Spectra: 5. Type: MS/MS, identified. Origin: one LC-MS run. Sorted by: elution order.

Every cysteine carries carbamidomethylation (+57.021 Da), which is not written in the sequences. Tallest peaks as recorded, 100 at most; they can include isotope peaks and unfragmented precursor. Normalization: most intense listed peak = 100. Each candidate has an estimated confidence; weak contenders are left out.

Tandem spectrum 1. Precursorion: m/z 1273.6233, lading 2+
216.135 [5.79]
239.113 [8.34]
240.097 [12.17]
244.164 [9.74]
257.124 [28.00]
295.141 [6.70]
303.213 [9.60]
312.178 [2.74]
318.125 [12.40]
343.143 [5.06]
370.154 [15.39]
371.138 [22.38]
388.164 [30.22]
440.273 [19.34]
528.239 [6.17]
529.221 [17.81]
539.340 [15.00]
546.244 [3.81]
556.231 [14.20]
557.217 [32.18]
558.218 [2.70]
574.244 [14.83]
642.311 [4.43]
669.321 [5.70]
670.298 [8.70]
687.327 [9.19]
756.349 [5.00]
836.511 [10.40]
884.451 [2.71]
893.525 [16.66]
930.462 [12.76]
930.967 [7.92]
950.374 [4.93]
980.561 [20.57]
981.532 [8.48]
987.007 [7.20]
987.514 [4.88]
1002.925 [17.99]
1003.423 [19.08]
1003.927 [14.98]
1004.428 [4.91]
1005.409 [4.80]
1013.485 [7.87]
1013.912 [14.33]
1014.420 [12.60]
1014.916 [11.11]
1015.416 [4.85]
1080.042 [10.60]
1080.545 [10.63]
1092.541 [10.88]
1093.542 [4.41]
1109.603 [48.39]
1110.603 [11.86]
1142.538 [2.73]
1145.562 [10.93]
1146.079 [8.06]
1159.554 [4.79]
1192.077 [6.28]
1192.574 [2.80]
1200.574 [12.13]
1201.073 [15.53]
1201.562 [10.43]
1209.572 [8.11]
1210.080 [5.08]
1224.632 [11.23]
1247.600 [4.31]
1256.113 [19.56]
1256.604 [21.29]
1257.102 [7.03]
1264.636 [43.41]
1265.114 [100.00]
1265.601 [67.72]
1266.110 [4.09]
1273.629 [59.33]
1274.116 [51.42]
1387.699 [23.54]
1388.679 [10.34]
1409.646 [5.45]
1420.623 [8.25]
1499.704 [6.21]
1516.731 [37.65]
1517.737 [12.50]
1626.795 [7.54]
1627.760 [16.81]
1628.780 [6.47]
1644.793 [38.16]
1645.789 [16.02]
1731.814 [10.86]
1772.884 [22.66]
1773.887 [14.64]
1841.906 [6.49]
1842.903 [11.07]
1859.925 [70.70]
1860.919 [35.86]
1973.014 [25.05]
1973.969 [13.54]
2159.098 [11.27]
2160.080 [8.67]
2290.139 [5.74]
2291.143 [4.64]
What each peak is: 1265.114 is prec-NH3++; 1859.925 is y16; 1273.629 is prec++; 1109.603 is y10; 1264.636 is prec-H2O++; 1644.793 is y14; 1516.731 is y13; 1860.919 is y16 13C; 557.217 is b4-NH3; 388.164 is b3; 257.124 is b2; 1973.014 is y17; 1387.699 is y12; 1772.884 is y15; 371.138 is b3-NH3; 980.561 is y9; 440.273 is y3; 1627.760 is y14-NH3; 893.525 is y8; 1645.789 is y14 13C; 1201.073 is b20++ 13C; 370.154 is b3-H2O; 539.340 is y4; 574.244 is b4; 1773.887 is y15 13C; 556.231 is b4-H2O; 930.462 is y16++; 1517.737 is y13 13C; 318.125 is internal-MW; 240.097 is b2-NH3; 1200.574 is b20++; 1110.603 is y10 13C; 2159.098 is y18; 1224.632 is y11; 1842.903 is y16-NH3; 1145.562 is y19++; 1080.545 is y18++ 13C; 1080.042 is y18++; 836.511 is y7; 303.213 is y2; 687.327 is b5; 670.298 is b5-NH3; 239.113 is b2-H2O; 1420.623 is b11-NH3; 930.967 is y16++ 13C; 1013.485 is b8-NH3; 1626.795 is y14-H2O; 987.007 is y17++; 1841.906 is y16-H2O; 1499.704 is y13-NH3; 216.135 is internal-SK; 2290.139 is y19; 669.321 is b5-H2O; 756.349 is b6-H2O; 987.514 is y17++ 13C; 1159.554 is b9; 2291.143 is y19 13C; 546.244 is a4; 1142.538 is b9-NH3; 884.451 is b7-H2O; 558.218 is b4-NH3 13C
First choice: QQMWISKQEYDESGPSIVHRK
P(correct): 0.99
Calculated mass: 2545.2384 Da | Error: -2.5 ppm | Cleavages seen: 17 of 20

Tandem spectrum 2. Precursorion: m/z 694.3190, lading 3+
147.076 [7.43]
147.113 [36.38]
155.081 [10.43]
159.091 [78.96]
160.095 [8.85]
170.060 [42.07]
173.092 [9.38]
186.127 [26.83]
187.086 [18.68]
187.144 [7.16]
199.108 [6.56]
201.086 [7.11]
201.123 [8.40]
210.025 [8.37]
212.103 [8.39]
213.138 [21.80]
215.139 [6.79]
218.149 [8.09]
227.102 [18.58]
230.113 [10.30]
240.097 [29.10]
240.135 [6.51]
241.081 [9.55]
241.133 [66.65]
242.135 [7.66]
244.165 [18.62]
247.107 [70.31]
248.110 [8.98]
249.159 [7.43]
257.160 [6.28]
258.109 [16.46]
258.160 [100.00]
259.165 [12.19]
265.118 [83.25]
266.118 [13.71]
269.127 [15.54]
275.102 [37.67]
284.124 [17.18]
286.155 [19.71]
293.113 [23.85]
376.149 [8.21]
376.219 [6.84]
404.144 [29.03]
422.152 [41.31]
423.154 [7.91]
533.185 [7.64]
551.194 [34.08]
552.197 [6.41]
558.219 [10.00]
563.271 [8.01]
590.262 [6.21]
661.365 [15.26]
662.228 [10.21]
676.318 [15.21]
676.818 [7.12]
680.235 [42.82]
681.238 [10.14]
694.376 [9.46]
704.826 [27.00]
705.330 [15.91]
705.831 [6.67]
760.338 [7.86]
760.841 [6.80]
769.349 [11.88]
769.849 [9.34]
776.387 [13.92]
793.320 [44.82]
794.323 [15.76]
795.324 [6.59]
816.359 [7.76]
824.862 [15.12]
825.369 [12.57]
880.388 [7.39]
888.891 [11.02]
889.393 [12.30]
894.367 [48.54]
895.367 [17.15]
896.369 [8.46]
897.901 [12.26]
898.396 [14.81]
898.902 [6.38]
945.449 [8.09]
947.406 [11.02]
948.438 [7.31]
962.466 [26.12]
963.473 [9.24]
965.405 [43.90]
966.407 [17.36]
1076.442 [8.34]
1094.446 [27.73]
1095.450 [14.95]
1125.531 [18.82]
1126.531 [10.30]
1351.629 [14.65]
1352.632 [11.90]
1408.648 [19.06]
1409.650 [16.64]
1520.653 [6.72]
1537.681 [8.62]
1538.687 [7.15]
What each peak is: 258.160 is a2; 159.091 is imm W; 147.113 is y1; 704.826 is y11++; 962.466 is y7; 286.155 is b2; 1408.648 is y11; 1125.531 is y8; 284.124 is internal-EGP; 1409.650 is y11 13C; 705.330 is y11++ 13C; 661.365 is y5; 676.318 is y10++; 824.862 is y13-NH3++; 898.396 is y14++ 13C; 1351.629 is y10; 776.387 is y6; 825.369 is y13-NH3++ 13C; 889.393 is y14-H2O++ 13C; 897.901 is y14++; 259.165 is a2 13C; 1352.632 is y10 13C; 769.349 is y12++; 888.891 is y14-H2O++; 1126.531 is y8 13C; 769.849 is y12++ 13C; 963.473 is y7 13C; 160.095 is imm W 13C; 1537.681 is y12; 945.449 is y7-NH3; 563.271 is y8++; 760.338 is y12-H2O++; 1538.687 is y12 13C; 676.818 is y10++ 13C; 376.219 is y3; 760.841 is y12-H2O++ 13C; 1520.653 is y12-NH3; 705.831 is y11++ 13C2; 898.902 is y14++ 13C2; 257.160 is y2-H2O
First choice: WVEQEGPEYWDRETQK selected as M+1
P(correct): 0.90
Calculated mass: 2078.9334 Da | Cleavages seen: 10 of 15

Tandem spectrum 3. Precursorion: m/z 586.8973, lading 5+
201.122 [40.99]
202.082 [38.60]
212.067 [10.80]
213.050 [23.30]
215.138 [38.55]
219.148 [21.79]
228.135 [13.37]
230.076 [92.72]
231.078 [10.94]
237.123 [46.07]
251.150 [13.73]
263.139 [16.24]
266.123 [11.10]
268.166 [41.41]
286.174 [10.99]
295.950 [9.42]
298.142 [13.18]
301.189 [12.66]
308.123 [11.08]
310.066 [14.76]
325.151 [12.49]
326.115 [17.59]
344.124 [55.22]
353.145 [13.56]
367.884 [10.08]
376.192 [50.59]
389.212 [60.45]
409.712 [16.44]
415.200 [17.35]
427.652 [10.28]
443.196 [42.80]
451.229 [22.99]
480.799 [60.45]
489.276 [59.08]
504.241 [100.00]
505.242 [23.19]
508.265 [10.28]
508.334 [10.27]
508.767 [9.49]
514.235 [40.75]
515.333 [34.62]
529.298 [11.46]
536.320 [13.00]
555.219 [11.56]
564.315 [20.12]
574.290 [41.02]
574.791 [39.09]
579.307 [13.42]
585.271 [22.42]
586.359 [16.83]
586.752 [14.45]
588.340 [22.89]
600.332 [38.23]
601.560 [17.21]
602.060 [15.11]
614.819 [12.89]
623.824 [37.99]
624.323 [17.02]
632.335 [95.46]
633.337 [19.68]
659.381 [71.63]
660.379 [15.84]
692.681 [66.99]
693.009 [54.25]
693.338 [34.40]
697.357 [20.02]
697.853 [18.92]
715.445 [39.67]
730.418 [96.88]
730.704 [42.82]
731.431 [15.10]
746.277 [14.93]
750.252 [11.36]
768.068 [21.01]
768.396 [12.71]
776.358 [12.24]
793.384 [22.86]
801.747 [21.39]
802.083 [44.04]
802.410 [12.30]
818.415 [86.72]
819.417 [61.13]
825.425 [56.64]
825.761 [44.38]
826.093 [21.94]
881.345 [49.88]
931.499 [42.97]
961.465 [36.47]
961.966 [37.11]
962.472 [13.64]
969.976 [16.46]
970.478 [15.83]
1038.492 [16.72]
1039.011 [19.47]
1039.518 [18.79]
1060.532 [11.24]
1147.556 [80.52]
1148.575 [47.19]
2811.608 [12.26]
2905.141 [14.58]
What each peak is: 504.241 is y4; 632.335 is y5; 230.076 is b2; 818.415 is y6; 1147.556 is y9; 692.681 is y17+++; 819.417 is y6 13C; 389.212 is y3; 825.425 is y21+++; 344.124 is b3; 693.009 is y17+++ 13C; 825.761 is y21+++ 13C; 802.083 is y20+++ 13C; 931.499 is y7; 268.166 is internal-IAT-H2O; 574.290 is y9++; 574.791 is y9++ 13C; 202.082 is a2; 215.138 is internal-TL; 623.824 is y10++; 961.966 is y16-NH3++ 13C; 961.465 is y16-NH3++; 693.338 is y17+++ 13C2; 213.050 is b2-NH3; 505.242 is y4 13C; 826.093 is y21+++ 13C2; 801.747 is y20+++; 768.068 is y19+++; 697.357 is y11++; 633.337 is y5 13C; 697.853 is y11++ 13C; 326.115 is b3-H2O; 624.323 is y10++ 13C; 1038.492 is y17++; 969.976 is y16++; 409.712 is y6++; 970.478 is y16++ 13C; 251.150 is internal-LH; 962.472 is y16-NH3++ 13C2; 228.135 is internal-NI; 614.819 is y10-H2O++; 768.396 is y19+++ 13C; 802.410 is y20+++ 13C2; 1060.532 is y8; 266.123 is internal-HQ; 286.174 is internal-IAT; 231.078 is b2 13C; 212.067 is b2-H2O
First choice: NDNIATLLHQSSDKFVSELWKDVDR
P(correct): 0.99
Calculated mass: 2929.4570 Da | Error: -2.3 ppm | Cleavages seen: 16 of 24

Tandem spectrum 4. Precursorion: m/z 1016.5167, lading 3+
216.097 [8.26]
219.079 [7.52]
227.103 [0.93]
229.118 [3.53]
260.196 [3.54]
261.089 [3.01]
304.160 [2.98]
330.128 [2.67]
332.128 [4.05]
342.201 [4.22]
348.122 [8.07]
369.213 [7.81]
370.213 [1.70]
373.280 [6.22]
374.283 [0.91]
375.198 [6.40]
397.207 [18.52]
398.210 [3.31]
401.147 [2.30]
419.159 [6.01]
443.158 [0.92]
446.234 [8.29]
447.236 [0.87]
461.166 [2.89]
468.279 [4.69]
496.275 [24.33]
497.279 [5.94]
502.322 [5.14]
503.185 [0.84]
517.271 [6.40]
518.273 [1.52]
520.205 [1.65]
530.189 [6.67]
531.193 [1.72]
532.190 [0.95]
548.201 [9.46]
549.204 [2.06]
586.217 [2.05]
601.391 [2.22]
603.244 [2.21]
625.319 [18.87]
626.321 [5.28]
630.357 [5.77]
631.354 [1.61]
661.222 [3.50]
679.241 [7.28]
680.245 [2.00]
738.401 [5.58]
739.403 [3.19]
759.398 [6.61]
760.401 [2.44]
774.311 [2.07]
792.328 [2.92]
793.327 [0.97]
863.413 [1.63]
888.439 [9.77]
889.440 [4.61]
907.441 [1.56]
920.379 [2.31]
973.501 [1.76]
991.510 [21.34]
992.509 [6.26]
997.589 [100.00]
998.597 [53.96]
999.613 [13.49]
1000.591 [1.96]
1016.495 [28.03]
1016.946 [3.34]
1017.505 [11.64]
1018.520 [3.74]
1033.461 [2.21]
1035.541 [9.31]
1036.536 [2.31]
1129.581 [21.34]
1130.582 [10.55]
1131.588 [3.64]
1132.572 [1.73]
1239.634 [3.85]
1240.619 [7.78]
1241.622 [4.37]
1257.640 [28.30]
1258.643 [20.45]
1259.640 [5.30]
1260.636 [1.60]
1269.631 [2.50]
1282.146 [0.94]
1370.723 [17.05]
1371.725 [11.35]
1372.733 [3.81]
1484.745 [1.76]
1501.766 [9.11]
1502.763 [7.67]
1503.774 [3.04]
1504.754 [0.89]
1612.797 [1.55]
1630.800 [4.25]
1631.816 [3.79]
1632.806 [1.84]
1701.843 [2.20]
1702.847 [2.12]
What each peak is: 1257.640 is y11; 1129.581 is y10; 1258.643 is y11 13C; 1370.723 is y12; 1371.725 is y12 13C; 1130.582 is y10 13C; 888.439 is y8; 1501.766 is y13; 446.234 is y4; 348.122 is internal-SME; 1240.619 is y11-NH3; 1502.763 is y13 13C; 759.398 is y7; 375.198 is y3; 517.271 is y5; 419.159 is internal-SMEA; 630.357 is y6; 1259.640 is y11 13C2; 889.440 is y8 13C; 1241.622 is y11-NH3 13C; 1630.800 is y14; 332.128 is internal-MEA; 1239.634 is y11-H2O; 1372.733 is y12 13C2; 1631.816 is y14 13C; 1131.588 is y10 13C2; 1503.774 is y13 13C2; 304.160 is y2; 461.166 is internal-MEAE; 330.128 is internal-EAE; 760.401 is y7 13C; 1701.843 is y15; 1702.847 is y15 13C; 1632.806 is y14 13C2; 1484.745 is y13-NH3; 631.354 is y6 13C; 1260.636 is y11 13C3; 907.441 is y16-NH3++; 1612.797 is y14-H2O; 518.273 is y5 13C; 447.236 is y4 13C
First choice: KEN(deam)EKKLKSMEAEMIQLQEELAAAER
P(correct): 0.90
Not ruled out: KENEKKLKSMEAEMIQLQEELAAAER selected as M+1 0.10
Either deamidation, or the instrument picked a heavier isotope.
Calculated mass: 3046.5315 Da | Error: -1.1 ppm | Cleavages seen: 13 of 25

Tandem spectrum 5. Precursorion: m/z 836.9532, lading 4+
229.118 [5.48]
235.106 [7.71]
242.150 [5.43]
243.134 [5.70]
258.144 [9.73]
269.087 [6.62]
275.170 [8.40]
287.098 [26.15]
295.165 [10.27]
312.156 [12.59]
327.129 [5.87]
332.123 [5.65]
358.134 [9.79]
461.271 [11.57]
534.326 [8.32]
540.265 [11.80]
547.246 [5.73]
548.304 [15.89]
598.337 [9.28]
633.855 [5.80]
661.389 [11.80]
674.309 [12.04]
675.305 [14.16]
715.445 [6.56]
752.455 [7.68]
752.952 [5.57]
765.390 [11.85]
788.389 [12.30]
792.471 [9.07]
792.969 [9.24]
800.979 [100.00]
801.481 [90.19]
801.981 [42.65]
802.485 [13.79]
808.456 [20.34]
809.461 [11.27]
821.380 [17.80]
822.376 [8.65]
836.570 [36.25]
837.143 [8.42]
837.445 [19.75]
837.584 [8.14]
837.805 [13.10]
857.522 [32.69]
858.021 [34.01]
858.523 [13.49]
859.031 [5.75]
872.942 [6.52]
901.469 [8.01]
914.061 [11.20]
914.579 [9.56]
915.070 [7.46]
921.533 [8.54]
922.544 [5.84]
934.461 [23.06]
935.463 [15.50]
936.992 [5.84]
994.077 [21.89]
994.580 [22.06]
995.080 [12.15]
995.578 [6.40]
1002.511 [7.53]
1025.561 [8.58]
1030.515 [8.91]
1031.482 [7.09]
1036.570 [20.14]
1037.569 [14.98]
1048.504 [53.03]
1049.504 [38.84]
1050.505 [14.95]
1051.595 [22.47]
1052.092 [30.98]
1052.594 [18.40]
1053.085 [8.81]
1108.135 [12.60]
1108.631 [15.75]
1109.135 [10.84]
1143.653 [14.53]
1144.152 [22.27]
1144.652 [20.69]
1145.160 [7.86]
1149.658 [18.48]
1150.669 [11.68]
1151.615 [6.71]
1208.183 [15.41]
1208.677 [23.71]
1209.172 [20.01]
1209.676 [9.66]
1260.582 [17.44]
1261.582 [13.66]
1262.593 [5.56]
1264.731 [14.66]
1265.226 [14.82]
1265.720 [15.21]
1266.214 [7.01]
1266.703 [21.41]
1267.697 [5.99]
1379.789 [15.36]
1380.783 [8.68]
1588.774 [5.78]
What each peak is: 800.979 is y14++; 801.481 is y14++ 13C; 801.981 is y14++ 13C2; 858.021 is y15++ 13C; 857.522 is y15++; 1052.092 is y18++ 13C; 287.098 is b3; 1208.677 is y21++ 13C; 1051.595 is y18++; 1144.152 is y20++ 13C; 994.580 is y17++ 13C; 994.077 is y17++; 1144.652 is y20++ 13C2; 1209.172 is y21++ 13C2; 1052.594 is y18++ 13C2; 1108.631 is y19++ 13C; 1208.183 is y21++; 1265.720 is y22++ 13C2; 1265.226 is y22++ 13C; 1264.731 is y22++; 1143.653 is y20++; 802.485 is y14++ 13C3; 858.523 is y15++ 13C2; 1108.135 is y19++; 995.080 is y17++ 13C2; 914.061 is y16++; 1109.135 is y19++ 13C2; 358.134 is b4; 1209.676 is y21++ 13C3; 792.969 is y14-NH3++ 13C; 792.471 is y14-NH3++; 534.326 is y14+++; 1145.160 is y20++ 13C3; 752.455 is y13++; 1266.214 is y22++ 13C3; 269.087 is b3-H2O; 995.578 is y17++ 13C3; 859.031 is y15++ 13C3; 752.952 is y13++ 13C
First choice: DGNASGTTLLEALDCILPPTRPTDKPLRLPL
P(correct): 0.90
Calculated mass: 3343.7810 Da | Error: +0.8 ppm | Cleavages seen: 12 of 30

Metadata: Organism(s): Homo sapiens. Experimental condition: clinical group: rheumatoid arthritis; material: CD8+ T cells; method: LC-MS/MS Q Exactive. For these spectra the fragmentation method was HCD.